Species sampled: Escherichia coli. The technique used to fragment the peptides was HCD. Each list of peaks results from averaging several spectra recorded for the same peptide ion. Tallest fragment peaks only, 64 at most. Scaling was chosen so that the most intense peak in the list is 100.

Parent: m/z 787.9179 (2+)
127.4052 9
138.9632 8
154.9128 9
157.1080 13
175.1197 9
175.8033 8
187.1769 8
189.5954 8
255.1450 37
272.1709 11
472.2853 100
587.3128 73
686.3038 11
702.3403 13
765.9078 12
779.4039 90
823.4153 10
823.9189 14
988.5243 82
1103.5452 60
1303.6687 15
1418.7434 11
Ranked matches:
- RFIAATNVN[Deamidated]DTVPR	90%
Monoisotopic mass: 1573.8213 Da
Explained intensity: 84%
Bond coverage: 6 of 13
Protein match: Threonine synthase (thrC, P00934)
Residues: 268-281
Organism: Escherichia coli
Peak identities: {"157.1080": "y1-H2O+", "175.1197": "y1+", "255.1450": "y2-NH3+", "272.1709": "y2+", "472.2853": "y4+", "587.3128": "y5+", "702.3403": "y6+", "779.4039": "prec-NH3++", "988.5243": "b9+", "1103.5452": "b10+", "1303.6687": "b12+", "1418.7434": "y13+"}